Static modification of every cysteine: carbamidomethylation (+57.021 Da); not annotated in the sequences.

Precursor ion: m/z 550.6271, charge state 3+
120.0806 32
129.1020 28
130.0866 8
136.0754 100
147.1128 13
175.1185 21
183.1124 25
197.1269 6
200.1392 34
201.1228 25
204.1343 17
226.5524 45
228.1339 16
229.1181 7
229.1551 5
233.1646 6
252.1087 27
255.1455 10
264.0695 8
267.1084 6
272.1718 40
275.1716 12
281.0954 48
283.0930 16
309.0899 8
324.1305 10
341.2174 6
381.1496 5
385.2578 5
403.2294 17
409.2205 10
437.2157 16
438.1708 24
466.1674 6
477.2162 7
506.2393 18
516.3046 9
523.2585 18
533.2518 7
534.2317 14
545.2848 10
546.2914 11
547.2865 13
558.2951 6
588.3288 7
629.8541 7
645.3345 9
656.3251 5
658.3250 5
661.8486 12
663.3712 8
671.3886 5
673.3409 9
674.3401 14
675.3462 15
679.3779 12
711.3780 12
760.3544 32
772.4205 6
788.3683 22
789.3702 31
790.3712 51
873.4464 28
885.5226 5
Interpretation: EVVM[Oxidation]NRLEFLGAAGK
Confidence: 0.99
Other possibilities: -
Modified residues: oxidation on M4; Chemical formula: C72H120N20O22S; Share of listed intensity explained: 19%; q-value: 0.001; From protein: Fructose-1,6-bisphosphate aldolase, class II (fba, A0ABX5QPG2); Position in protein: 296-310; Species: Fervidobacterium changbaicum; Precursor neutral mass: 1648.859 Da; Order taken from the database: E1-V2, N5-L10, G11-A12
Fragment annotation: imm(F) (120.0806), y1-H2O (129.1020), y1-NH3 (130.0866), y1 (147.1128), a2 (201.1228), y2 (204.1343), b2 (229.1181), y3 (275.1716), y5 (403.2294), y11(2+) (588.3288), y12(2+) (661.8486), y13-CH4SO(2+) (679.3779), y13(2+) (711.3780)

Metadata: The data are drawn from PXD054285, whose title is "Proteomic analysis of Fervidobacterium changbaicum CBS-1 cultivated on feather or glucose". Species of origin: Fervidobacterium changbaicum. Protease used: trypsin. Instrument | Orbitrap Exploris 480.